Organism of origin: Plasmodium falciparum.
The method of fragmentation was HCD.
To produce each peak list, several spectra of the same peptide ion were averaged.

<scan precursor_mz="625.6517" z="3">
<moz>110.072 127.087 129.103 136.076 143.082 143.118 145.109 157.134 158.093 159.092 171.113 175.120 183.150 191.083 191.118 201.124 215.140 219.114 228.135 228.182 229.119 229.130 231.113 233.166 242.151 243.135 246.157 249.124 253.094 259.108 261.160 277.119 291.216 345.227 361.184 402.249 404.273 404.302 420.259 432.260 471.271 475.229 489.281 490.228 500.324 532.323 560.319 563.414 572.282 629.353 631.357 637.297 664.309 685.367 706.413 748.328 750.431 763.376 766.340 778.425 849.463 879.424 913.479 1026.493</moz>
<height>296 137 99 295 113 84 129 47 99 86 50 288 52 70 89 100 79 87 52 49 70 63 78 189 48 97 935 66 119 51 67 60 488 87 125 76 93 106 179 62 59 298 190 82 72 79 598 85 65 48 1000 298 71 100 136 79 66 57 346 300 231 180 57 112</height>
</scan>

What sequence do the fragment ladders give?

The neutral mass is 1873.933 Da for the 3+ precursor at m/z 625.6517.

y series, C-terminal end first, starting from the mass of water plus a proton (19.018):
y1 175.120: +156.102 = R
y ion 361.184: +186.064 = tentatively W, or A + D, or E + G, order unknown
y ion 490.228: +129.044 = E
y ion 637.297: +147.069 = F
y ion 766.340: +129.043 = E
y ion 879.424: +113.084 = L/I
y ion 1026.493: +147.069 = F
Gap between the last y ion and the whole peptide (MH+): 848.45 = an unread stretch

With a proton (1.007) as the starting point, the b ladder from the N-terminus reads:
b1 246.157: +245.150 = T with the terminal +144.10
b2 345.227: +99.070 = V
b3 432.260: +87.033 = S
b4 489.281: +57.021 = G
b5 560.319: +71.038 = A
b6 631.357: +71.038 = A
b7 778.425: +147.068 = F
b8 849.463: +71.038 = A

Partial sequence: (itraq4)-TVSGAAFAFLEFE<186.064>R. L stands for leucine or isoleucine, which have the same mass.

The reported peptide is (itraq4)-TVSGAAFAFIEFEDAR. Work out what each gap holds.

- DA: calculated 186.064, observed 186.064
Calculated mass 1873.933 Da; observed 1873.933 Da.

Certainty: firm
Annotation: b6 (631.357); b1 (246.157); b5 (560.319); y6 (766.340); b7 (778.425); y5 (637.297); y1 (175.120); b8 (849.463); b4 (489.281); internal FI-CO (233.166); y7 (879.424); whole tag (145.109); y3 (361.184); internal AA (143.082); y8 (1026.493); y1-NH3 (158.093); internal IE (243.135); internal AF-CO (191.118); b2 (345.227); internal AF (219.114); y4 (490.228); y6-H2O (748.328); a5 (532.323); internal IE-CO (215.140); internal FI (261.160); internal EF-CO (249.124); a7 (750.431); y2-NH3 (229.130); b3 (432.260); internal EF (277.119); b4-H2O (471.271); internal EF-H2O (259.108)